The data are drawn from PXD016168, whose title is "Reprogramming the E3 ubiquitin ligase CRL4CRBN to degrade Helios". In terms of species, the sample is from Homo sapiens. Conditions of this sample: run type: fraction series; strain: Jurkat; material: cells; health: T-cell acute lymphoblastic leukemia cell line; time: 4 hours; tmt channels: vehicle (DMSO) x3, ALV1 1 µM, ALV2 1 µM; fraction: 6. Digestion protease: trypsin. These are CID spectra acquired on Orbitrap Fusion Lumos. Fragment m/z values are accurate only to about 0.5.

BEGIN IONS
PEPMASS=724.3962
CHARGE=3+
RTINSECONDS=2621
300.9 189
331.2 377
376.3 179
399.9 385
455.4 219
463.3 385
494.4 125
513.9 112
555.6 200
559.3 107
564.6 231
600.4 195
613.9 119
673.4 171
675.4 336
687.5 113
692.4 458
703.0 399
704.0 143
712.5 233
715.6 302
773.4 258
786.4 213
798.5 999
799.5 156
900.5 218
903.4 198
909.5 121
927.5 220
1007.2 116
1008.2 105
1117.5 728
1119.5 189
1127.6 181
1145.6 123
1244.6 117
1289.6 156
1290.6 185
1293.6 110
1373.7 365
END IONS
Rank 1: [+229.1629]-SLENLNSGTVEPTHSK[+229.1629]
Certainty: 99%
Modifications: a TMT 6/10/11-plex tag on the N-terminus and a TMT 6/10/11-plex tag on K16
Chemical formula: C87[13C]8H157N23[15N]2O32
Monoisotopic mass: 2170.1636 Da
Precursor error: +1.5 ppm
Share of listed intensity explained: 52%
Backbone bonds with an ion: 10 of 15
Source protein: Bifunctional 3'-5' exonuclease/ATP-dependent helicase WRN (WRN, Q14191)
Protein positions: 478-493
Protein's organism: Homo sapiens
Residues the ladder does not order: S1-E3, L5-N6, S7-G8, P12-T13
Annotated peaks:
y5: 798.5
y5^2: 399.9
y2: 463.3
b11: 1373.7
y8^2 or b9-H2O^2: 564.6
y6: 927.5
b6: 900.5
b5 or b13^2: 786.4
y3: 600.4
y3^2: 300.9
y8: 1127.6
y1: 376.3
b4: 673.4
y5 isotope: 799.5
b7^2 or y12-H2O^3: 494.4
b9: 1145.6
y6-H2O: 909.5
b10-H2O^2: 613.9
b10: 1244.6
b11^2: 687.5
y7^2 or b8-H2O^2: 513.9
b3: 559.3